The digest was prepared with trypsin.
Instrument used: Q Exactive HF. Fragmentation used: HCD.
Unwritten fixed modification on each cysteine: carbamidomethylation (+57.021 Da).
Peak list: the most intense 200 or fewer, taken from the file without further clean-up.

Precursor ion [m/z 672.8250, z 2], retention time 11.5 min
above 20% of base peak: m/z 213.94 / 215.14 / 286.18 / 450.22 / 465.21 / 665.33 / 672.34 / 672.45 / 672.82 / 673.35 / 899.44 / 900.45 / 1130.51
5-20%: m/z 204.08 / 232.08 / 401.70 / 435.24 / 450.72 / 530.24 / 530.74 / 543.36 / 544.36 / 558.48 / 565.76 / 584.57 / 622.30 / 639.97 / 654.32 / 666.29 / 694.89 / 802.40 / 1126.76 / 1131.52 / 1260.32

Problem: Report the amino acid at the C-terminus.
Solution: It is lysine (K).

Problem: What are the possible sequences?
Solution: TIACPHK(+72.02)GCTK
Conf.: probable

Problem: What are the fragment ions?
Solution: 465.21 (y4), 665.33 (y5), 401.70 (y6^2), 899.44 (y7), 450.22 (y7^2), 530.24 (y8^2), 1130.51 (y9), 565.76 (y9^2), 622.30 (y10^2), 215.14 (b2), 286.18 (b3), 672.82 (prec^2), 204.08 (int(AC-28)), 232.08 (int(AC)), 435.24 (int(PHK(+72.02))), 450.72 (y7^2 iso1), 530.74 (y8^2 iso1), 900.45 (y7 iso1), 1131.52 (y9 iso1)